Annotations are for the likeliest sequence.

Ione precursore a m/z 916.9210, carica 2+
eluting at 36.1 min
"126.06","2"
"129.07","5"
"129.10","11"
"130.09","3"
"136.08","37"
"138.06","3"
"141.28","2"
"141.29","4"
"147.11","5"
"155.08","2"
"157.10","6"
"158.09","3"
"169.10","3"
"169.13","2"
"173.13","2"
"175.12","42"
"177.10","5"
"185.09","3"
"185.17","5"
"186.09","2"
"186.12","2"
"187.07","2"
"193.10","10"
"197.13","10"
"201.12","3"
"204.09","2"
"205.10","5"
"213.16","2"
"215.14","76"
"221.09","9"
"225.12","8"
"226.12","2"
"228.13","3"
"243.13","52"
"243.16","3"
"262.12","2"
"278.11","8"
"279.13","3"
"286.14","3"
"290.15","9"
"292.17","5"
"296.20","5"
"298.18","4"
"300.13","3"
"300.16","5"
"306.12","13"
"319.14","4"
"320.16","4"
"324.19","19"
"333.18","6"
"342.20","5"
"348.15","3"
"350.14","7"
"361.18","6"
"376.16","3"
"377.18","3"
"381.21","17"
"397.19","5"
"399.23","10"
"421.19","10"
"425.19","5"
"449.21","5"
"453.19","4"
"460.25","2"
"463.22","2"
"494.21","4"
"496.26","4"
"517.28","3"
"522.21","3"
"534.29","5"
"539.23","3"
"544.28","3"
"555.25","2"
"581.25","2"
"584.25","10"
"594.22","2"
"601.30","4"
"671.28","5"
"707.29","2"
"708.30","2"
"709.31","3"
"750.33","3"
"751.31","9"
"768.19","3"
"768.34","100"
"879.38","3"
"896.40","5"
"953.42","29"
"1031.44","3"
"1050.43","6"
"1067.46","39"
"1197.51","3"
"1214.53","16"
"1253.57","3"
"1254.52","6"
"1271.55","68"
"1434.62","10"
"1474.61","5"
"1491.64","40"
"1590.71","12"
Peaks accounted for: 175.12 = y1+; 290.15 = y2+; 421.19 = y3+; 584.25 = y4+; 671.28 = y5+; 768.34 = y6+; 896.40 = y7+; 953.42 = y8+; 1067.46 = y9+; 1214.53 = y10+; 1271.55 = y11+; 1434.62 = y12+; 1491.64 = y13+; 1590.71 = y14+; 243.13 = b2+; 342.20 = b3+; 399.23 = b4+; 158.09 = y1-NH3+; 750.33 = y6-H2O+; 751.31 = y6-NH3+; 879.38 = y7-NH3+; 1050.43 = y9-NH3+; 1197.51 = y10-NH3+; 1254.52 = y11-NH3+; 1474.61 = y13-NH3+; 225.12 = b2-H2O+; 324.19 = b3-H2O+; 381.21 = b4-H2O+; 544.28 = b5-H2O+; 601.30 = b6-H2O+; 215.14 = a2+; 129.10 = int. VG-CO; 157.10 = int. VG; 177.10 = int. GF-CO; 185.09 = int. PS; 185.17 = int. IV-CO; 186.09 = int. GQ; 193.10 = int. GY-CO; 205.10 = int. GF; 213.16 = int. IV; 221.09 = int. GY; 226.12 = int. QP; 262.12 = int. FN; 278.11 = int. GYG; 300.13 = int. NGQ; 319.14 = int. GFN; 320.16 = int. VGY; 348.15 = int. PSY; 376.16 = int. GFNG; 377.18 = int. VGYG; 594.22 = int. PSYMD; 136.08 = imm. Y
Peptide candidates:
#1 EIVGYGFNGQPSYMDR	high, 99%
Intensity explained: 81%; Bonds covered: 14 of 15; Protein match: Cytochrome c oxidase subunit 4 (cox4, M1R0B9); Protein positions: 32-47; Precursor neutral mass: 1831.827 Da; Order taken from the database: E1-I2

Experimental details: Conditions of this sample: material: dried whole insect powder. Peptides were produced with trypsin as the protease. MS used: Q Exactive HF.